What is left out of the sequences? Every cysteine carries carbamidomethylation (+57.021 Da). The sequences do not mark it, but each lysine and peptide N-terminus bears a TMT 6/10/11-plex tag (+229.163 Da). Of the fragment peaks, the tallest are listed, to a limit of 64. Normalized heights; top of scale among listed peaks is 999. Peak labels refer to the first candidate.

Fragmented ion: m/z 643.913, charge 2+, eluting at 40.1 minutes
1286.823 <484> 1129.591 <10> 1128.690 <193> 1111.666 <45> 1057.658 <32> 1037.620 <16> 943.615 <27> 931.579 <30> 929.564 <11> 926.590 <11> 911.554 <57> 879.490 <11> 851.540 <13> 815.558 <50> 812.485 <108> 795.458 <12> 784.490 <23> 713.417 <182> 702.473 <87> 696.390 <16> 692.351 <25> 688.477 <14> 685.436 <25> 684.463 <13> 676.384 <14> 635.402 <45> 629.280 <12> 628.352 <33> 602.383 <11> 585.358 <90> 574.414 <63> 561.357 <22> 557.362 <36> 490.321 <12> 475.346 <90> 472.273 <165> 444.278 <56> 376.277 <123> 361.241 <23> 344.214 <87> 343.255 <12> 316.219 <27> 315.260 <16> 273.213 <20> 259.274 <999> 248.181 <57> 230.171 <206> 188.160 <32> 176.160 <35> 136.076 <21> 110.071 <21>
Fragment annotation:
m/z 376.28: y1 +K
m/z 475.35: y2 +V
m/z 574.41: y3 +V
m/z 702.47: y4 +Q
m/z 815.56: y5 +I
m/z 943.62: y6 +Q
m/z 344.21: b1 +N
m/z 472.27: b2 +Q
m/z 585.36: b3 +I
m/z 713.42: b4 +Q
m/z 812.49: b5 +V
m/z 911.55: b6 +V
m/z 684.46: y4-18
m/z 926.59: y6-17
m/z 696.39: b4-17
m/z 795.46: b5-17
m/z 316.22: a1
m/z 444.28: a2
m/z 557.36: a3
m/z 784.49: a5
m/z 635.40: prec-17^2
m/z 1286.82: prec
m/z 230.17: cleaved tag
Candidate peptides:
* NQIQVVK 99%
Modified residues: only the fixed ones | Share of listed intensity explained: 54% | Backbone bonds with an ion: 6 of 6 | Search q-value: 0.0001 | Taxon: Bacillus subtilis

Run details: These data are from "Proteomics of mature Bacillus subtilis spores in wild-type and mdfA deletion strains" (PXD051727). Origin (species): Bacillus subtilis PY79. The sample: strain: PY79; material: mature spores; extract: high pH reversed-phase peptide fraction; fraction: 5. Protease: trypsin. MS used: Orbitrap Fusion.